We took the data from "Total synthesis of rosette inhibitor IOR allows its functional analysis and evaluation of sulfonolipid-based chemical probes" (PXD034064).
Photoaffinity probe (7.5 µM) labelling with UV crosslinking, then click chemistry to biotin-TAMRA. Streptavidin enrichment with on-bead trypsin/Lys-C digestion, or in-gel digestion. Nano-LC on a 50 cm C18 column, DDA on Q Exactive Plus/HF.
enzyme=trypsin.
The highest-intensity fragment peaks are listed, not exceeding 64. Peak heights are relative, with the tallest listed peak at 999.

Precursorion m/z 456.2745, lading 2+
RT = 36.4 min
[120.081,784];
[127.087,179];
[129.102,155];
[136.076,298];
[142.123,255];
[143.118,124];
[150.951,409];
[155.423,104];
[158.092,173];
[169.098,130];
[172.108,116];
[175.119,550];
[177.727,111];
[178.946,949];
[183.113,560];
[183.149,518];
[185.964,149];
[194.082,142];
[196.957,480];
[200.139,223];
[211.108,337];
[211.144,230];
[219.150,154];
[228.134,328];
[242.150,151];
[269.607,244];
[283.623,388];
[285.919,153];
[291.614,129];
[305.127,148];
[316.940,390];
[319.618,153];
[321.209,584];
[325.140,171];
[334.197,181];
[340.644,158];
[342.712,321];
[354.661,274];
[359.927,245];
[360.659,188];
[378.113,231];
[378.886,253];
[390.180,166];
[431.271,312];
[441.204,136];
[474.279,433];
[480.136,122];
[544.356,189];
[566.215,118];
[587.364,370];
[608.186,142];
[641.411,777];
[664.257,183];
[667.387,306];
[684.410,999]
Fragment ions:
158.092  y1-NH3
175.119  y1
200.139  a2
211.108  b2-NH3
228.134  b2
334.197  y5-NH3^2
342.712  y5^2
474.279  y3
587.364  y4
667.387  y5-NH3
684.410  y5
Peptide candidates: {"LNPLQK(+43.01)R": "good"}
PTMs: carbamylation on K6; Monoisotopic mass: 910.5348 Da; Error: -0.4 ppm; Explained intensity: 26%; From protein: Uncharacterized protein (PTSG_02512, F2U2E8); Location: 1342-1348; Species: Salpingoeca rosetta; Order taken from the database: L1-N2, Q5-K6